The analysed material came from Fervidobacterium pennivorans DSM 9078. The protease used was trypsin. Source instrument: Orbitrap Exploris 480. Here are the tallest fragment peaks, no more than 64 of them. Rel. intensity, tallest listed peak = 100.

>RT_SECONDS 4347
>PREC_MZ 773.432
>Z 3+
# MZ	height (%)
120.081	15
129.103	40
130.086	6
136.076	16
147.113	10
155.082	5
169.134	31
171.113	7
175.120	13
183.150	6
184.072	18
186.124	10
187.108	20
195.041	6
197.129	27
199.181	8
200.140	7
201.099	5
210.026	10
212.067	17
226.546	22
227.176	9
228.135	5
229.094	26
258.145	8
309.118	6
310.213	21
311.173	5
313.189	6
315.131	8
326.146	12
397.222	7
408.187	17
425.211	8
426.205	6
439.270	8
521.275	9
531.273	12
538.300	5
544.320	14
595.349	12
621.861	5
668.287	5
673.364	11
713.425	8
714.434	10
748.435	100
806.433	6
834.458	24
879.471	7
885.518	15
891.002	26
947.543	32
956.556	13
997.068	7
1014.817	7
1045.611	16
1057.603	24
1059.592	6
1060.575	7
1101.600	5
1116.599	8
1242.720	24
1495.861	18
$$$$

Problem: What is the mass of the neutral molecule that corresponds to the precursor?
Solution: 2317.274 Da. Working: subtract the proton mass 1.00728 from the m/z, then multiply by 3.

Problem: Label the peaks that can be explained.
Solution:
155.082  int. PG
169.134  int. PV-CO
171.113  int. IG
175.120  y1
186.124  int. GK
197.129  int. PV
199.181  int. LI-CO
201.099  a2
212.067  b2-NH3
227.176  int. LI
229.094  b2
309.118  b3-NH3
310.213  int. PVL
311.173  int. NPV
313.189  int. LAQ
326.146  b3
397.222  a4
408.187  b4-NH3
425.211  b4
439.270  int. PGVGK
521.275  b5-NH3
538.300  b5
544.320  y5
595.349  int. PVLIGD
621.861  y12 2+
673.364  y6
748.435  y15 2+
834.458  y17 2+
879.471  b18-NH3 2+
885.518  y8
891.002  y18 2+
947.543  y19 2+
956.556  y9
997.068  y20 2+
1045.611  y21 2+
1057.603  y10
1242.720  y12
1495.861  y15

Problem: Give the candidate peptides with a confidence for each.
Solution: NNPVLIGDPGVGKTAIVEGLAQR (99%)

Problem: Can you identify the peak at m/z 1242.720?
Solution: Ion: y12. m/z: 1242.720. Corresponds to the last 12 residues (GKTAIVEGLAQR), charge 1+.

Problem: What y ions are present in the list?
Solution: y1, y5, y6, y8, y9, y10, y12, y15, y17, y18, y19, y20 and y21.

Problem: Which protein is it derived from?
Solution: ATPase with chaperone activity, ATP-binding subunit (Ferpe_0227, H9UA35), residues 203 to 225.

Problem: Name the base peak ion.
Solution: m/z 748.435 is identified as y15 2+, representing the last 15 residues (PGVGKTAIVEGLAQR), charge 2+.